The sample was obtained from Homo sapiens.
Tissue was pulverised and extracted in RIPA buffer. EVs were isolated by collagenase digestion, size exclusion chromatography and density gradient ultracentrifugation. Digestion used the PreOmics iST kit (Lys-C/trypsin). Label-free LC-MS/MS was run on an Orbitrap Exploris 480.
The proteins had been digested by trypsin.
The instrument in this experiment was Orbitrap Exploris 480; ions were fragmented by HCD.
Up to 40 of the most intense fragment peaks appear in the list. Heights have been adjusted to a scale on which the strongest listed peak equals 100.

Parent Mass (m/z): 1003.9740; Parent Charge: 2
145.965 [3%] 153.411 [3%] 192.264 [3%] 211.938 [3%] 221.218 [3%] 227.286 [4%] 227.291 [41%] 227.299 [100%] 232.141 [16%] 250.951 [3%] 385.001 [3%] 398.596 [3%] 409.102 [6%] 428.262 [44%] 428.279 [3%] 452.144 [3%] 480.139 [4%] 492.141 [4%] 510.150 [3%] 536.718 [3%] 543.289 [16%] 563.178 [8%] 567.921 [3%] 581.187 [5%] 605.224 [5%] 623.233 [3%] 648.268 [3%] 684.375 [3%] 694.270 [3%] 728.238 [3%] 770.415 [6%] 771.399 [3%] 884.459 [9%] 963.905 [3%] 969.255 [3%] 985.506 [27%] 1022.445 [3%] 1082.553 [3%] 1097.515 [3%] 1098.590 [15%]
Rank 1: AC[Trioxidation]ADATLSQITNNIDPVGR (good)
PTMs: trioxidation on C2 | Molecular formula: C80H135N25O33S | Share of listed intensity explained: 43% | Cleavages seen: 11 of 18 | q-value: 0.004 | Protein match: Guanine nucleotide-binding protein G(I)/G(S)/G(T) subunit beta-1 (GNB1, P62873) | Species: Homo sapiens | Measured neutral mass: 2005.933 Da | Order not fixed by the main ion series: A1-D4, S8-Q9, N13-I14, P16-V17, G18-R19
Fragment assignments: y2 (232.141), b4 (409.102), y4 (428.262), a5 (452.144), b5 (480.139), y5 (543.289), b6-H2O (563.178), b6 (581.187), b7 (694.270), y7 (770.415), y8 (884.459), y9 (985.506), b10 (1022.445), y10 (1098.590)